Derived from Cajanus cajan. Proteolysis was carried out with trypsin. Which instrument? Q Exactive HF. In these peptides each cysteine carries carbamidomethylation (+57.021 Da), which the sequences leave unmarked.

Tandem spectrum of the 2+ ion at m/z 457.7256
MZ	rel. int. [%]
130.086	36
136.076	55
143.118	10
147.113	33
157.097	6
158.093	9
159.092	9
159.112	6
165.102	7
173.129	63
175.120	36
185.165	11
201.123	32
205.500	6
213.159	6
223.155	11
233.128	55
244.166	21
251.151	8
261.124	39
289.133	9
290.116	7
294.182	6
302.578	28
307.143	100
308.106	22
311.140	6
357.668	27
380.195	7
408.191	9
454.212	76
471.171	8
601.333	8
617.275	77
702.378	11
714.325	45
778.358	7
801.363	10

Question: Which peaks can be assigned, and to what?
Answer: 130.086 y1-NH3, 136.076 immonium Y, 147.113 y1, 173.129 a2, 201.123 b2, 233.128 int. PY-CO, 261.124 int. PY, 289.133 y2-H2O, 290.116 y2-NH3, 307.143 y2, 308.106 int. FC, 311.140 int. YF, 357.668 y5²⁺, 408.191 int. PYF, 454.212 y3, 471.171 int. YFC, 617.275 y4, 714.325 y5, 801.363 y6

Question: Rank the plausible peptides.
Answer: ISPYFCK
Confidence: 0.99

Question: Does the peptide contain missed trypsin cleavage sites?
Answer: No.